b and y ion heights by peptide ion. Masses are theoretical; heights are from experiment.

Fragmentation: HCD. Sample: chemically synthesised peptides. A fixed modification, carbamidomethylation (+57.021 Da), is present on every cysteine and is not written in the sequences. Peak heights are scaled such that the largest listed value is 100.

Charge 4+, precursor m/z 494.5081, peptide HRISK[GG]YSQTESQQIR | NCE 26
175.119 <9> (y1)
272.664 <2> (y4++)
288.203 <10> (y2)
294.167 <1> (b2)
316.180 <8> (y5++)
329.510 <1> (b7+++)
372.197 <4> (b8+++)
405.879 <9> (b9+++)
416.262 <30> (y3)
431.225 <3> (y7++)
448.893 <6> (b10+++)
450.246 <3> (b6++)
477.904 <5> (b11+++)
494.583 <30> (y11+++)
495.254 <12> (y8++)
544.320 <26> (y4)
557.791 <27> (b8++)
608.315 <29> (b9++)
613.322 <5> (y14+++)
631.352 <100> (y5)
672.836 <20> (b10++)
716.352 <8> (b11++)
760.395 <18> (y6)
780.382 <2> (b12++)
844.411 <4> (b13++)
861.442 <6> (y7)
899.485 <2> (b6)

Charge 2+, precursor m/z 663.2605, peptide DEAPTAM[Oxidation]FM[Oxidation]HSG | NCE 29
163.071 <2> (y2)
245.077 <66> (b2)
300.130 <5> (y3)
316.114 <16> (b3)
413.167 <1> (b4)
447.166 <3> (y4)
457.181 <2> (y8++)
505.707 <100> (y9++)
541.226 <24> (y10++)
594.234 <6> (y5)
741.269 <6> (y6)
812.307 <10> (y7)
913.354 <9> (y8)
1010.407 <29> (y9)
1081.444 <4> (y10)

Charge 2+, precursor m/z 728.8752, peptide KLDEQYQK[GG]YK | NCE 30
147.113 <22> (y1)
242.186 <17> (b2)
310.176 <45> (y2)
357.213 <29> (b3)
486.256 <10> (b4)
552.314 <38> (y3)
574.291 <7> (b8++)
608.286 <5> (y8++)
614.314 <9> (b5)
655.822 <9> (b9++)
664.828 <10> (y9++)
680.373 <28> (y4)
777.378 <13> (b6)
843.436 <47> (y5)
905.436 <26> (b7)
971.495 <28> (y6)
1100.537 <40> (y7)
1147.574 <23> (b8)
1215.564 <100> (y8)
1310.638 <21> (b9)
1328.648 <48> (y9)

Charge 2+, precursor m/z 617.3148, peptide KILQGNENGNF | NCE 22
166.086 <74> (y1)
242.186 <20> (b2)
280.129 <37> (y2)
337.151 <19> (y3)
355.270 <89> (b3)
392.222 <5> (b7++)
449.243 <11> (b8++)
451.194 <19> (y4)
477.754 <30> (b9++)
483.329 <84> (b4)
534.775 <100> (b10++)
540.350 <12> (b5)
580.236 <11> (y5)
654.393 <20> (b6)
751.301 <43> (y7)
783.436 <44> (b7)
879.359 <54> (y8)
897.479 <64> (b8)
954.500 <86> (b9)
992.443 <21> (y9)
1068.543 <81> (b10)